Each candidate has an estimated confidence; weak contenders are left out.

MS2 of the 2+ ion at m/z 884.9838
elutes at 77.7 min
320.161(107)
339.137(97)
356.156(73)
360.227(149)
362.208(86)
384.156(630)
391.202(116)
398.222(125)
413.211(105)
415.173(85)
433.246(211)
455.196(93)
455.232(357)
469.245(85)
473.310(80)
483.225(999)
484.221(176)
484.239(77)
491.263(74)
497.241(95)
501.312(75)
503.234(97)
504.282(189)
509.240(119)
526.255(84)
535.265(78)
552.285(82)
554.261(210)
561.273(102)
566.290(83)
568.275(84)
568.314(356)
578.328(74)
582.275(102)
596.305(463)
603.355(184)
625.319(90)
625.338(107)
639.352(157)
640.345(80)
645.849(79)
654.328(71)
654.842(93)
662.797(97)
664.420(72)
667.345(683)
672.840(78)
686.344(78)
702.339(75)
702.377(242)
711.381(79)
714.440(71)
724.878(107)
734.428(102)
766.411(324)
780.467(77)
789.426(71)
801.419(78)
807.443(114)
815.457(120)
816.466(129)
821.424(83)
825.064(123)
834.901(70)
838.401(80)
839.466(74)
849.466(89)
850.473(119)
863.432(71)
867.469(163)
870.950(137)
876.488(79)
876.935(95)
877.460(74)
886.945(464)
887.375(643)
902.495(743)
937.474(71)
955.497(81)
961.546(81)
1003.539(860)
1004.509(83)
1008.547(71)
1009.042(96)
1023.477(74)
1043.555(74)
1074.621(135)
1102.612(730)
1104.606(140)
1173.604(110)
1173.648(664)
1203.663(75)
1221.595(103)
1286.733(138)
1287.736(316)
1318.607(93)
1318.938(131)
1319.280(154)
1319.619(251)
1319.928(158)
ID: YGYVIAVTSLDNIGVGK, probability 99%
Mods: none; Mass error: +7.0 ppm; Backbone bonds with an ion: 10 of 16; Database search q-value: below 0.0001; Observed mass: 1767.953 Da
Peak labels:
* 483.225 = b4
* 1003.539 = y10
* 902.495 = y9
* 1102.612 = y11
* 667.345 = b6
* 1173.648 = y12
* 384.156 = b3
* 596.305 = b5
* 455.232 = a4
* 568.314 = a5
* 766.411 = b7
* 702.377 = y7
* 433.246 = internal GYVI
* 867.469 = b8
* 639.352 = a6
* 360.227 = y4
* 1286.733 = y13
* 815.457 = y8
* 320.161 = internal GYV
* 473.310 = y5
* 578.328 = y12-H2O²⁺
* 839.466 = a8
* 356.156 = a3

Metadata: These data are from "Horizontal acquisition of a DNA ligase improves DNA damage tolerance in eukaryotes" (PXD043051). The sample under study is from Adineta vaga. Cleavage enzyme: trypsin. Instrument | timsTOF Pro.